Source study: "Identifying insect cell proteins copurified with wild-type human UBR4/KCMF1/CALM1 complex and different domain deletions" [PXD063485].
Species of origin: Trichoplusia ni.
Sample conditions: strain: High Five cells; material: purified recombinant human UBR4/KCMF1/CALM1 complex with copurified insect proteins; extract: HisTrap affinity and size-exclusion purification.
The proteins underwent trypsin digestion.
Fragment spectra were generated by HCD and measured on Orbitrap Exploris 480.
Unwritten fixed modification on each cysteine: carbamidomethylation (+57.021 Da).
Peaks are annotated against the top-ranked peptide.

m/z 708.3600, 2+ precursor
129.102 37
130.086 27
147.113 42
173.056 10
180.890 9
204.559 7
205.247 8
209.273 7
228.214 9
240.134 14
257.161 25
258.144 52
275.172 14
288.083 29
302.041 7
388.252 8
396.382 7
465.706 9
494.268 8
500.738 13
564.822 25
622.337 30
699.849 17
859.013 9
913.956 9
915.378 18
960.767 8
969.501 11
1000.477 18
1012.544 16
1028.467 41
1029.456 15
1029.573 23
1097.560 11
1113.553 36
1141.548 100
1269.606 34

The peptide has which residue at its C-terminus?
Lysine, K.

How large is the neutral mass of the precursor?
Using (m/z − 1.00728) × 2, the mass is 1414.705 Da.

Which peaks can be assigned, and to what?
y1 +K (147.113); y2 +Q (275.172); y3 +L (388.252); y8 (1029.573); y9^2+ +V (564.822); y10^2+ +D (622.337); b2 +GD (173.056); b3 +D (288.083); b8 (915.378); b9 +L (1028.467); b10 +L (1141.548); b11 +Q (1269.606); y1-H2O (129.102); y1-NH3 (130.086); y2-H2O (257.161); y2-NH3 (258.144); y8-NH3 (1012.544); a9 (1000.477); a10 (1113.553); precursor-NH3^2+ (699.849)

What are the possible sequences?
1. GDDVNERELLQK - very strong

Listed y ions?
y1, y2, y3, y8, y9 and y10.

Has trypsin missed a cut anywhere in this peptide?
1 left uncut: after R7.